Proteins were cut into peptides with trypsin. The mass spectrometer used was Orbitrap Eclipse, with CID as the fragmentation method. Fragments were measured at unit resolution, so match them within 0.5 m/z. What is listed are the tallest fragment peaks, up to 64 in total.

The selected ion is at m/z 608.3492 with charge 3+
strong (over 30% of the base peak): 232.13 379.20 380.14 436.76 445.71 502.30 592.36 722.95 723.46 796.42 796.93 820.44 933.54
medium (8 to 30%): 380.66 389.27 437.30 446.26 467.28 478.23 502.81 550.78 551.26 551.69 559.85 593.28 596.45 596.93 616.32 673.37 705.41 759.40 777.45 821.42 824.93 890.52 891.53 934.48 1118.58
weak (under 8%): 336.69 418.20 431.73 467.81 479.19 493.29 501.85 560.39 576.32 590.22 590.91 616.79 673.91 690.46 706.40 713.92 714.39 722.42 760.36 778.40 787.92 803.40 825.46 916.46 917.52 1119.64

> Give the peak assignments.
232.13 -> y2 +GR; 379.20 -> y3 +F; 478.23 -> y4 +V; 592.36 -> y5 +N; 705.41 -> y6 +I; 820.44 -> y7 +D; 933.54 -> y8 +L; 467.28 -> y8^2; 418.20 -> b1 +(+304.21)-L; 576.32 -> b3 +GT; 690.46 -> b4 +N; 777.45 -> b5 +S; 389.27 -> b5^2; 890.52 -> b6 +L; 502.30 -> b7^2 +L; 1118.58 -> b8 +D; 559.85 -> b8^2; 616.32 -> b9^2 +I; 722.95 -> b11^2 +NV; 796.42 -> b12^2 +F; 824.93 -> b13^2 +G; 803.40 -> y7-17; 916.46 -> y8-17; 759.40 -> b5-18; 493.29 -> b7-18^2; 550.78 -> b8-18^2; 713.92 -> b11-18^2; 673.37 -> b10^2 or b4-17; 479.19 -> y4 iso1; 593.28 -> y5 iso1; 706.40 -> y6 iso1; 778.40 -> b5 iso1; 821.42 -> y7 iso1; 891.53 -> b6 iso1; 917.52 -> y8-17 iso1; 934.48 -> y8 iso1; 1119.64 -> b8 iso1

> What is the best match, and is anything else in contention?
(+304.21)-LGTNSLLDINVFGR (almost certain)

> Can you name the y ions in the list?
y2, y3, y4, y5, y6, y7 and y8.

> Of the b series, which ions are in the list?
b1, b3, b4, b5, b6, b7, b8, b9, b11, b12 and b13.